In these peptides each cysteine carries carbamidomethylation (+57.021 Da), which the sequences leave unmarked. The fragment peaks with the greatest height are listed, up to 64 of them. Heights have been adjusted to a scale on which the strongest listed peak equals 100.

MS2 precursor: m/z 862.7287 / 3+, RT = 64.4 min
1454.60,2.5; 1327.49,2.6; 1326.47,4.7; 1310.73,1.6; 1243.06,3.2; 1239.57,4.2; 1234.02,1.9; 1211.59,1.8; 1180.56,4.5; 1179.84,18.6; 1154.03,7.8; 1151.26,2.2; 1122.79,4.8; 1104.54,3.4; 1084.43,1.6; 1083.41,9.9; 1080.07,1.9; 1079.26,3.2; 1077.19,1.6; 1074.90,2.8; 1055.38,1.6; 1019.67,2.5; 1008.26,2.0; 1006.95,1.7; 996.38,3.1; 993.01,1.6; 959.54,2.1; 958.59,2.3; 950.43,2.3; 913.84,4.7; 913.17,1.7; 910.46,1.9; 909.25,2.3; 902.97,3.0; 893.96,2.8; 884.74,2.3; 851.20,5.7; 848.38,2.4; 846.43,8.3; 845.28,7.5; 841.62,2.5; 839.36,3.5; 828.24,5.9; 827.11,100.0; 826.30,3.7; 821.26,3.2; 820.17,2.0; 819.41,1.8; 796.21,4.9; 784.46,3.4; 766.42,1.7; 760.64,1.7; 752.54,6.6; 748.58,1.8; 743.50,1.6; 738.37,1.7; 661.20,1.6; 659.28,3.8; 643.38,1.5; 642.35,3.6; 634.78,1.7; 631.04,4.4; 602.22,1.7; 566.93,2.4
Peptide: TKIKDAMICAGASGVSSCM(+15.99)GDSGGPL
Confidence: 0.90
Mods: oxidation on M19 | Molecular formula: C103H176N30O39S4 | Monoisotopic mass: 2585.1594 Da | Mass error: +1.9 ppm | Share of listed intensity explained: 23% | Cleavages seen: 10 of 25 | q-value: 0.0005 | From protein: Chymotrypsinogen A (P00766) | Protein's organism: Bos taurus | Termini: one end was not made by the enzyme | Order not fixed by the main ion series: K2-A10, G11-A12, G14-V15, C18-D21, S22-G23, P25-L26
Identified fragments:
- b10++, 566.93
- b15++, 752.54
- b17++, 839.36
- y9+, 909.25
- y10+, 996.38
- b21++, 1079.26
- y11+, 1083.41
- y11+ isotope, 1084.43
- b23++, 1151.26
- b24++, 1179.84
- y13+, 1239.57
- y25++, 1243.06
- y14+, 1326.47
- y14+ isotope, 1327.49
- y16+, 1454.60

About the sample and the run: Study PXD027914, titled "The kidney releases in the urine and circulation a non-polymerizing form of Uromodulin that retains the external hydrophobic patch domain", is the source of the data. Organism(s): Homo sapiens. Experimental condition: method: Orbitrap Fusion Lumos, chymotrypsin digest, CID. Proteolytic enzyme: chymotrypsin. Precursors were fragmented using CID. Fragment masses are of low resolution, good to about 0.5 m/z.